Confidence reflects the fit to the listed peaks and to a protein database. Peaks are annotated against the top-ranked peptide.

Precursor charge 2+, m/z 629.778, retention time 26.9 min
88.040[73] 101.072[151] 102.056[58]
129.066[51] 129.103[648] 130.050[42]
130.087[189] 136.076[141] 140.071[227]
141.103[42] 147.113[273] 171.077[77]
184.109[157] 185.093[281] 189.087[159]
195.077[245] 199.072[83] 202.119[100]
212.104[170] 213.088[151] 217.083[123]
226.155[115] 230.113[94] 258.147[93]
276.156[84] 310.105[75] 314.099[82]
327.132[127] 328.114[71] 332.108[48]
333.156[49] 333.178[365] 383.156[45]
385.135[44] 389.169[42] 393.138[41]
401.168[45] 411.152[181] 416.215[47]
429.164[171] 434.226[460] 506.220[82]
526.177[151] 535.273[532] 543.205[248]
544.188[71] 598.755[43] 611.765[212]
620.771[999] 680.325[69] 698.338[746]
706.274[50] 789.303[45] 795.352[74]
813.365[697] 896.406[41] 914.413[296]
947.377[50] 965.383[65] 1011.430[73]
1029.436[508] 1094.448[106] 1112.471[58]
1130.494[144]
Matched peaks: 147.11 [y1 +K]; 276.16 [y2 +E]; 333.18 [y3 +G]; 434.23 [y4 +T]; 535.27 [y5 +T]; 698.34 [y6 +Y]; 813.37 [y7 +D]; 914.41 [y8 +T]; 1029.44 [y9 +D]; 1130.49 [y10 +T]; 230.11 [b2 +QT]; 129.10 [y1-18]; 130.09 [y1-17]; 258.15 [y2-18]; 416.22 [y4-18]; 680.33 [y6-18]; 795.35 [y7-18]; 896.41 [y8-18]; 1011.43 [y9-18]; 506.22 [y9-18^2]; 1112.47 [y10-18]; 212.10 [b2-18]; 213.09 [b2-17]; 327.13 [b3-18]; 328.11 [b3-17]; 429.16 [b4-17]; 543.21 [b5-18]; 544.19 [b5-17]; 706.27 [b6-18]; 965.38 [b9-18]; 101.07 [a1]; 202.12 [a2]; 620.77 [precursor-18^2]; 189.09 [int TD-28]; 199.07 [int TD-18]; 217.08 [int TD]; 314.10 [int DTD-18]; 332.11 [int DTD]; 389.17 [int TTGE]; 88.04 [Imm-D]; 102.06 [Imm-E]; 136.08 [Imm-Y]
Top hit: QTDTDYTTGEK - 0.99
Theoretical neutral mass: 1257.5361 Da
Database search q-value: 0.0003
Organism: Homo sapiens
Observed mass: 1257.541 Da

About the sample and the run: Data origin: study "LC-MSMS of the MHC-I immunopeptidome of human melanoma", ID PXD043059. The biological source of the sample is Homo sapiens. Take into account that no protease digestion was applied to these peptides. Note that the instrument was orbitrap.